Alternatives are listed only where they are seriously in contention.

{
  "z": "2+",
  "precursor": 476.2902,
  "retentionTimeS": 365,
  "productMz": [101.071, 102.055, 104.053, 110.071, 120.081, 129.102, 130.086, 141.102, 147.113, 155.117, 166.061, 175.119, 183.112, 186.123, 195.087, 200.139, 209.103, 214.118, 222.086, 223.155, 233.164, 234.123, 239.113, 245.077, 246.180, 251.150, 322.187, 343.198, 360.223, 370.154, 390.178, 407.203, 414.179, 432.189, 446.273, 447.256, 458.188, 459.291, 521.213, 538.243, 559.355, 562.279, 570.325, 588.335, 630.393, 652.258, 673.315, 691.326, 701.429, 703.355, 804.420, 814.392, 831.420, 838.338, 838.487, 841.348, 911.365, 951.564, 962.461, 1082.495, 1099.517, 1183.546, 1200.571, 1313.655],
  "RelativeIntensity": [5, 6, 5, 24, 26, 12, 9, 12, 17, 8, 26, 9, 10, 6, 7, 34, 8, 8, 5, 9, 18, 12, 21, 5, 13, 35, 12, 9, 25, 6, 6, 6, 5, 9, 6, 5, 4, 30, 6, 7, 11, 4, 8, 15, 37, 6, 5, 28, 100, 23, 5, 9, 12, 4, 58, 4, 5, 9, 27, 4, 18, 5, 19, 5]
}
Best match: IHAALASLR
P(correct): 99%
Not ruled out: none found
Calculated mass: 950.5661 Da; Share of listed intensity explained: 34%; Cleavages seen: 6 of 8; Residues whose order the peaks leave open: A6-L8
Identified fragments: 701.429 (y7), 838.487 (y8), 630.393 (y6), 251.150 (b2), 110.071 (imm. H), 322.187 (b3), 559.355 (y5), 223.155 (a2), 175.119 (y1), 343.198 (internal ALAS), 446.273 (y4)
Probably co-isolated: NLTHMQDEVNVK [z=3] - 147.113 (y1), 246.180 (y2), 360.223 (y3), 459.291 (y4), 588.335 (y5), 703.355 (y6), 831.420 (y7), 962.461 (y8), 1099.517 (y9), 1200.571 (y10), 1313.655 (y11)

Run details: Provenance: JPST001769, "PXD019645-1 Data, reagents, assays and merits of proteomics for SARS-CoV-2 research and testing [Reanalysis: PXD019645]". Digestion of the proteins employed trypsin. The mass spectrometer was Orbitrap Fusion Lumos.